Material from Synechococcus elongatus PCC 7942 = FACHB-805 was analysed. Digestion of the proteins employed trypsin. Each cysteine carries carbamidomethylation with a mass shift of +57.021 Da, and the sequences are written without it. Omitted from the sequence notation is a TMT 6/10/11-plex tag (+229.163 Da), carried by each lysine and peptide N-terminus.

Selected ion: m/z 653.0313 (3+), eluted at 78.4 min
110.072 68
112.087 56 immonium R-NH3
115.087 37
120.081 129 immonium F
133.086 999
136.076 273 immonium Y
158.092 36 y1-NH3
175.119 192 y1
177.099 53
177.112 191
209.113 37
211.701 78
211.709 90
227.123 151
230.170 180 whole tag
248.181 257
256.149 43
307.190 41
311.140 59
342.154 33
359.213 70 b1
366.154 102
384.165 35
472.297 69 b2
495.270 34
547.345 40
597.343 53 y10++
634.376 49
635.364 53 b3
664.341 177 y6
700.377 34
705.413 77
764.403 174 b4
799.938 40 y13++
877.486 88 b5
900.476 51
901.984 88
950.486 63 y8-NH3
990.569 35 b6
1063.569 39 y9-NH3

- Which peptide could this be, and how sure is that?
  {"EIYELLFRPGFSTR": "99%"}

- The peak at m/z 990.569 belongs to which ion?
  That's b6 at m/z 990.569, in other words the first 6 residues (EIYELL), charge 1+.